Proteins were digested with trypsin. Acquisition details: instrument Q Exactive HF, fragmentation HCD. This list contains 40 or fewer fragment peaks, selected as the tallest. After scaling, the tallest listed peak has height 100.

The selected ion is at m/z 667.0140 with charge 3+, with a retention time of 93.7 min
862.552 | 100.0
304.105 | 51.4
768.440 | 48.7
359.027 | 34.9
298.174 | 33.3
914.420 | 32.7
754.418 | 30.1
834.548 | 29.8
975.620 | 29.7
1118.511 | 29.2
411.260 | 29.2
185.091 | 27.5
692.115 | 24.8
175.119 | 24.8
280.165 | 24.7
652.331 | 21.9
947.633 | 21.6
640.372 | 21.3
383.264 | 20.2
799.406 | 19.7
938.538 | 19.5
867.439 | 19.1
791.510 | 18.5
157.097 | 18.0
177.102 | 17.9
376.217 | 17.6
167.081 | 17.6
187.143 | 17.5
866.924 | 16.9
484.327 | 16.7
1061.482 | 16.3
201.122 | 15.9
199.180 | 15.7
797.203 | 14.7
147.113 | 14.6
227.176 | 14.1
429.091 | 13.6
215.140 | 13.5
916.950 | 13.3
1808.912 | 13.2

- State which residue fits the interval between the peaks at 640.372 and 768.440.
  The gap amounts to 128.068; the matching residue is glutamine (Q) at residue mass 128.059.

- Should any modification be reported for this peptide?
  Modifications to report: none.

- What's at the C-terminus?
  K = lysine.

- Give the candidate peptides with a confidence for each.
  GRLLAEQLGFDFFEASAK, 99%

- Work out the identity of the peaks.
  b7 (768.440), y8 (914.420), y10 (1118.511), y6 (652.331), b6 (640.372), y7 (799.406), b9 (938.538), y4 (376.217), y9 (1061.482), y2-NH3 (201.122), y1 (147.113)